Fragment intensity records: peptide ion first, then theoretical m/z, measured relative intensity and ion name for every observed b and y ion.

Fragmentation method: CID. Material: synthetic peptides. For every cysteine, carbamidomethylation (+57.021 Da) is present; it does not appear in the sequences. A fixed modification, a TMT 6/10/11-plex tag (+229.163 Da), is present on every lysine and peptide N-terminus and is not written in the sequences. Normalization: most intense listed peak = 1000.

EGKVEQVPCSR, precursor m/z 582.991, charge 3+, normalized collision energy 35
175.119/90 <y1>,
260.121/20 <y4(2+)>,
262.151/30 <y2>,
359.213/100 <b1>,
373.684/70 <y6(2+)>,
387.250/140 <b3(2+)>,
416.234/30 <b2>,
422.182/20 <y3>,
436.784/170 <b4(2+)>,
487.740/70 <y8(2+)>,
501.305/540 <b5(2+)>,
519.234/390 <y4>,
565.335/1000 <b6(2+)>,
614.869/930 <b7(2+)>,
618.303/120 <y5>,
663.395/20 <b8(2+)>,
666.369/60 <y9(2+)>,
694.880/340 <y10(2+)>,
743.410/80 <b9(2+)>,
746.361/210 <y6>,
786.926/260 <b10(2+)>,
875.404/110 <y7>,
974.472/60 <y8>,
1001.603/20 <b5>,
1129.662/10 <b6>,
1228.730/30 <b7>

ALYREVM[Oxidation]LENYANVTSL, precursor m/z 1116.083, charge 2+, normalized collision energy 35
414.291/20 <b2>,
533.293/10 <y5>,
577.355/20 <b3>,
604.330/20 <y6>,
675.868/40 <b9(2+)>,
732.890/40 <b10(2+)>,
733.456/50 <b4>,
767.393/20 <y7>,
814.421/110 <b11(2+)>,
849.940/130 <b12(2+)>,
862.498/50 <b5>,
881.436/30 <y8>,
906.961/350 <b13(2+)>,
956.495/1000 <b14(2+)>,
961.567/130 <b6>,
965.983/30 <y16(2+)>,
1007.019/250 <b15(2+)>,
1010.479/50 <y9>,
1050.535/200 <b16(2+)>,
1108.602/50 <b7>,
1221.686/80 <b8>,
1270.598/10 <y11>,
1350.729/160 <b9>,
1464.772/60 <b10>,
1627.835/100 <b11>,
1654.811/10 <y14>,
1698.872/100 <b12>,
1812.915/30 <b13>,
1817.874/20 <y15>,
1911.984/30 <b14>,
1930.958/10 <y16>

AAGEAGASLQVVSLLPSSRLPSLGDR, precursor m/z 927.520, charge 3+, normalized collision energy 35
301.207/50 <b1>,
372.244/60 <b2>,
429.266/40 <b3>,
457.264/20 <y8(2+)>,
460.251/10 <y4>,
500.780/10 <y9(2+)>,
558.308/170 <b4>,
629.346/110 <b5>,
644.336/100 <y6>,
649.365/40 <y12(2+)>,
686.367/120 <b6>,
705.907/30 <y13(2+)>,
749.423/50 <y14(2+)>,
757.404/210 <b7>,
844.436/130 <b8>,
848.491/30 <y16(2+)>,
912.521/70 <y17(2+)>,
913.521/30 <y8>,
957.520/70 <b9>,
969.063/20 <y18(2+)>,
1012.579/190 <y19(2+)>,
1048.097/30 <y20(2+)>,
1069.113/80 <b20(2+)>,
1076.608/180 <y21(2+)>,
1085.579/120 <b10>,
1087.585/10 <y10>,
1112.126/360 <y22(2+)>,
1161.155/30 <b22(2+)>,
1176.648/50 <y23(2+)>,
1184.647/120 <b11>,
1205.158/340 <y24(2+)>,
1217.697/30 <b23(2+)>,
1240.677/420 <y25(2+)>,
1246.208/20 <b24(2+)>,
1283.716/60 <b12>,
1297.722/30 <y12>,
1303.721/1000 <b25(2+)>,
1370.748/20 <b13>,
1483.832/20 <b14>,
1596.916/70 <b15>

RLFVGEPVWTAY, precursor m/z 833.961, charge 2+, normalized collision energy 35
253.118/30 <y2>,
354.166/20 <y3>,
386.271/40 <b1>,
466.282/150 <b6(2+)>,
499.355/20 <b2>,
514.808/170 <b7(2+)>,
540.245/100 <y4>,
564.342/440 <b8(2+)>,
646.424/70 <b3>,
657.382/700 <b9(2+)>,
707.906/860 <b10(2+)>,
736.366/200 <y6>,
743.424/1000 <b11(2+)>,
745.492/180 <b4>,
802.514/80 <b5>,
922.430/20 <y8>,
931.556/790 <b6>,
1021.499/20 <y9>,
1028.609/20 <b7>,
1127.677/570 <b8>,
1168.567/10 <y10>,
1313.757/220 <b9>,
1414.804/30 <b10>,
1485.842/10 <b11>

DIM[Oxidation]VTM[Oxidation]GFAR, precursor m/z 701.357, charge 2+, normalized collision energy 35
345.197/1000 <b1>,
458.281/500 <b2>,
605.317/167 <b3>,
704.385/167 <b4>,
805.433/167 <b5>,
944.433/167 <y8>,
1057.517/333 <y9>,
1227.595/167 <b9>

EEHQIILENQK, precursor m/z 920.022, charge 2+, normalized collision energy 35
359.213/230 <b1>,
376.276/270 <y1>,
433.732/20 <b5(2+)>,
487.298/90 <y6(2+)>,
488.255/460 <b2>,
490.274/40 <b6(2+)>,
504.334/150 <y2>,
607.869/10 <y8(2+)>,
618.377/630 <y3>,
625.314/420 <b3>,
668.359/10 <b9(2+)>,
676.398/50 <y9(2+)>,
732.388/40 <b10(2+)>,
740.920/50 <y10(2+)>,
747.420/540 <y4>,
753.373/840 <b4>,
860.504/980 <y5>,
866.457/1000 <b5>,
973.588/910 <y6>,
979.541/720 <b6>,
1086.672/640 <y7>,
1092.625/380 <b7>,
1214.731/440 <y8>,
1221.668/440 <b8>,
1335.711/170 <b9>,
1351.790/480 <y9>,
1463.769/200 <b10>,
1480.832/200 <y10>

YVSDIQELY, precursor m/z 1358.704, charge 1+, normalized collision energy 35
393.234/30 <b1>,
492.302/80 <b2>,
579.334/50 <b3>,
694.361/590 <b4>,
807.445/280 <b5>,
935.504/310 <b6>,
1064.546/900 <b7>,
1177.630/1000 <b8>

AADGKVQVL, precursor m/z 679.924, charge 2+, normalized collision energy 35
301.207/80 <b1>,
372.244/60 <b2>,
451.279/130 <b5(2+)>,
487.271/780 <b3>,
500.813/170 <b6(2+)>,
529.824/20 <y8(2+)>,
544.293/20 <b4>,
564.843/1000 <b7(2+)>,
614.377/480 <b8(2+)>,
815.555/20 <y5>,
872.577/590 <y6>,
901.551/30 <b5>,
987.604/60 <y7>,
1000.619/30 <b6>,
1058.641/90 <y8>,
1128.678/10 <b7>

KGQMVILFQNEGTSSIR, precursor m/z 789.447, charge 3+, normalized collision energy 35
386.758/127 <b3(2+)>,
452.278/273 <b4(2+)>,
462.267/36 <y4>,
501.812/545 <b5(2+)>,
558.354/1000 <b6(2+)>,
563.315/36 <y5>,
569.778/18 <y10(2+)>,
587.428/36 <b1>,
614.896/655 <b7(2+)>,
620.336/236 <y6>,
644.450/18 <b2>,
682.862/18 <y12(2+)>,
688.430/182 <b8(2+)>,
732.396/18 <y13(2+)>,
749.379/146 <y7>,
752.460/364 <b9(2+)>,
772.508/55 <b3>,
809.481/55 <b10(2+)>,
863.422/236 <y8>,
874.003/200 <b11(2+)>,
890.457/18 <y16(2+)>,
902.513/55 <b12(2+)>,
903.549/55 <b4>,
953.037/55 <b13(2+)>,
991.480/200 <y9>,
996.553/73 <b14(2+)>,
1002.617/73 <b5>,
1040.069/18 <b15(2+)>,
1096.611/91 <b16(2+)>,
1115.701/55 <b6>,
1138.549/345 <y10>,
1228.785/55 <b7>,
1251.633/182 <y11>,
1364.717/91 <y12>,
1375.854/18 <b8>,
1463.785/18 <y13>

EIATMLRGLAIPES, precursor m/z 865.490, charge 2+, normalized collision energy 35
332.145/160 <y3>,
359.213/100 <b1>,
445.229/30 <y4>,
472.297/70 <b2>,
522.807/40 <b7(2+)>,
543.334/90 <b3>,
543.802/10 <y10(2+)>,
551.318/30 <b8(2+)>,
594.326/50 <y11(2+)>,
607.860/130 <b9(2+)>,
629.350/90 <y6>,
643.379/460 <b10(2+)>,
644.382/270 <b4>,
686.372/300 <y7>,
699.921/1000 <b11(2+)>,
748.447/90 <b12(2+)>,
775.422/90 <b5>,
812.968/680 <b13(2+)>,
842.473/100 <y8>,
888.506/40 <b6>,
955.557/60 <y9>,
1044.607/50 <b7>,
1086.598/50 <y10>,
1187.645/100 <y11>,
1214.713/60 <b9>,
1258.682/140 <y12>,
1285.750/120 <b10>,
1371.766/180 <y13>,
1398.834/530 <b11>

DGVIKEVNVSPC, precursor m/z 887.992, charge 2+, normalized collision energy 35
276.101/60 <y2>,
345.197/150 <b1>,
363.133/40 <y3>,
402.219/30 <b2>,
501.287/40 <b3>,
550.839/70 <b6(2+)>,
600.374/110 <b7(2+)>,
614.371/50 <b4>,
657.395/490 <b8(2+)>,
706.929/640 <b9(2+)>,
715.897/30 <y11(2+)>,
750.445/1000 <b10(2+)>,
798.972/50 <b11(2+)>,
971.629/40 <b5>,
1100.672/40 <b6>,
1161.614/50 <y8>,
1199.740/60 <b7>,
1274.698/20 <y9>,
1313.783/50 <b8>,
1412.851/100 <b9>,
1430.787/150 <y11>,
1499.883/180 <b10>

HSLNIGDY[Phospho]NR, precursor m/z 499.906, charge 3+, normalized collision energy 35
175.119/30 <y1>,
227.634/60 <b2(2+)>,
284.176/60 <b3(2+)>,
289.162/30 <y2>,
324.113/20 <y4(2+)>,
341.198/990 <b4(2+)>,
352.624/100 <y5(2+)>,
367.229/70 <b1>,
397.740/390 <b5(2+)>,
409.166/180 <y6(2+)>,
426.250/160 <b6(2+)>,
454.261/120 <b2>,
466.187/210 <y7(2+)>,
483.764/170 <b7(2+)>,
522.729/10 <y8(2+)>,
532.192/130 <y3>,
566.245/20 <y9(2+)>,
567.345/270 <b3>,
605.279/20 <b8(2+)>,
647.219/220 <y4>,
662.300/40 <b9(2+)>,
681.388/270 <b4>,
704.240/1000 <y5>,
794.472/50 <b5>,
817.324/100 <y6>,
931.367/70 <y7>

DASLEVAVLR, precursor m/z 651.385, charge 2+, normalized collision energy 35
288.203/30 <y2>,
345.197/350 <b1>,
387.271/40 <y3>,
416.234/120 <b2>,
458.309/240 <y4>,
503.266/140 <b3>,
557.377/580 <y5>,
616.350/180 <b4>,
686.420/100 <y6>,
745.393/1000 <b5>,
799.504/150 <y7>,
844.461/300 <b6>,
886.536/240 <y8>,
915.498/610 <b7>,
957.573/430 <y9>,
1014.567/450 <b8>,
1127.651/160 <b9>